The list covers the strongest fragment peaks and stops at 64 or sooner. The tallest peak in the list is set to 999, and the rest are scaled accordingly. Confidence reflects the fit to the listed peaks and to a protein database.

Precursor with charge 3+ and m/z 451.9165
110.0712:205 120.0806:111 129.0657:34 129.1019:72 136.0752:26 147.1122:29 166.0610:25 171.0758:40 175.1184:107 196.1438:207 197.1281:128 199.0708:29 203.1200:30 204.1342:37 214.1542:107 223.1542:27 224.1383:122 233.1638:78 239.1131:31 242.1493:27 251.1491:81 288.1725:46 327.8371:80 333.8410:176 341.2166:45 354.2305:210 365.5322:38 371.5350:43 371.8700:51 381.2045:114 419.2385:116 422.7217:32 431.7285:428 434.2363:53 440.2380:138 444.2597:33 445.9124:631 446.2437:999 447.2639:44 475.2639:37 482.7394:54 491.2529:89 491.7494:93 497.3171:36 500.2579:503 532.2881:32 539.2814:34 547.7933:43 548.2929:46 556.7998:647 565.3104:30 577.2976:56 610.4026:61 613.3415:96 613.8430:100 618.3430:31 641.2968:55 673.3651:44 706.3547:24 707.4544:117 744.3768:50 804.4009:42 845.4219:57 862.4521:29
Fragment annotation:
mz,ion
446.2437,prec-NH3³⁺
556.7998,y9²⁺
445.9124,prec-H2O³⁺
500.2579,y8²⁺
431.7285,y7²⁺
110.0712,Imm-H
333.8410,y8³⁺
224.1383,b2-H2O
419.2385,y3
381.2045,y6²⁺
120.0806,Imm-F
214.1542,a2
175.1184,y1
613.8430,y10²⁺ isotope
613.3415,y10²⁺
491.7494,y8-NH3²⁺
491.2529,y8-H2O²⁺
251.1491,LH internal
845.4219,y7-NH3
371.8700,y9³⁺ isotope
744.3768,y6-NH3
288.1725,y4²⁺
548.2929,y9-H2O²⁺ isotope
547.7933,y9-H2O²⁺
371.5350,y9³⁺
475.2639,b4-NH3
422.7217,y7-H2O²⁺
239.1131,HT internal
862.4521,y7
242.1493,b2
223.1542,LH-CO internal
Call: QLLHTGERPFR
Match probability: 99%
Modifications: none; Chemical formula: C60H96N20O16; Theoretical neutral mass: 1352.7313 Da; Error: -2.7 ppm; Intensity explained: 72%; Backbone bonds with an ion: 8 of 10; Precursor neutral mass: 1352.728 Da; Residues the ladder does not order: G6-E7, P9-F10

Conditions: Organism(s): Homo sapiens. Fragmentation by HCD.